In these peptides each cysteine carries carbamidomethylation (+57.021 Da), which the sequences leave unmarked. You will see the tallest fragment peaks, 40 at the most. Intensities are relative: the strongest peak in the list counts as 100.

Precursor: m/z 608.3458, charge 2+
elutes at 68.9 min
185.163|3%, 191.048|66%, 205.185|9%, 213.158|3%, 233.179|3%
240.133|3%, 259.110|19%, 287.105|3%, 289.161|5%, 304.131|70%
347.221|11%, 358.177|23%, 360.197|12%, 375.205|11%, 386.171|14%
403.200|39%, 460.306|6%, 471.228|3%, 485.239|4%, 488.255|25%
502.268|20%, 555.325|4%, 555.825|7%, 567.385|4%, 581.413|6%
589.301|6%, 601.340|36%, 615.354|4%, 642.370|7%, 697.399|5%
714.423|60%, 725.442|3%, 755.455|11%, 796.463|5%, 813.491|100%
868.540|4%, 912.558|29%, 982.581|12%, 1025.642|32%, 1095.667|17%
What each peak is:
* 289.16 = y2
* 360.20 = y3
* 488.26 = y4
* 601.34 = y5
* 714.42 = y6
* 813.49 = y7
* 912.56 = y8
* 1025.64 = y9
* 191.05 = b1
* 304.13 = b2
* 403.20 = b3
* 502.27 = b4
* 615.35 = b5
* 471.23 = y4-NH3
* 697.40 = y6-NH3
* 796.46 = y7-NH3
* 240.13 = b2-CH4SO
* 375.21 = a3
* 185.16 = internal LV-CO
* 213.16 = internal LV
First choice: (+43.01)-M(+15.99)LVVLLQANR
Confidence: 99%
Mods: carbamylation on the N-terminus and oxidation on M1; Chemical formula: C52H94N16O15S; Monoisotopic mass: 1214.6805 Da; Bonds covered: 8 of 9; Order not fixed by the main ion series: N9-R10

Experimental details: The sample derives from Homo sapiens. Sample conditions: strain: BT-474; material: cultured breast cancer cells; extract: full proteome, hydrophilic strong anion exchange fractionation; fraction: 3. Digestion protease: trypsin. Fragmented by HCD.